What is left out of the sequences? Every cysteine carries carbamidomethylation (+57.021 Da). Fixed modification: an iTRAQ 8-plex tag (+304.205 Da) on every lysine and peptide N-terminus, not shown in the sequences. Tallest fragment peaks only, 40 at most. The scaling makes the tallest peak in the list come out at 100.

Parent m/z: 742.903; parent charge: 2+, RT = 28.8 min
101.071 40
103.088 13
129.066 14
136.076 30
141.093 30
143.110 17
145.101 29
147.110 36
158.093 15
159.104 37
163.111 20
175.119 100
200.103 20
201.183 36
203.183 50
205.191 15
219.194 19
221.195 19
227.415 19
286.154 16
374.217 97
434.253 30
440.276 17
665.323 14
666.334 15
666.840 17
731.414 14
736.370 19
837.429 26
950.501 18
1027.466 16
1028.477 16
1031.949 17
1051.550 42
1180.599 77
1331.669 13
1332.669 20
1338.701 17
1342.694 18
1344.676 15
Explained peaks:
y(1) +R	175.119
y(3) +AQ	374.217
y(6) +YAQ	736.370
y(7) +T	837.429
y(8) +L	950.501
y(9) +T	1051.550
b(1) +E	434.253
y(1)-NH3	158.093
y(2)-NH3	286.154
b(4)-H2O	731.414
imm. Q	101.071
imm. Y	136.076
Sequence: ETLTYAQAQR
Confidence: high, 99%
Modified residues: only the fixed ones
Chemical formula: C57[13C]7H105N18[15N]O21
Theoretical neutral mass: 1483.7938 Da
Share of listed intensity explained: 41%
Cleavages seen: 6 of 9
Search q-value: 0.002
Observed mass: 1483.791 Da
Order not fixed by the main ion series: Y5-Q7, A8-Q9

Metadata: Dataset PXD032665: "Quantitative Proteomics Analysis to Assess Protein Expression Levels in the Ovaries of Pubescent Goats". Organism: Capra hircus. Experimental condition: strain: Anhui white goat; material: ovary; itraq mix: prepubertal and pubertal ovaries. The digestion used trypsin. These spectra were measured on Q Exactive HF.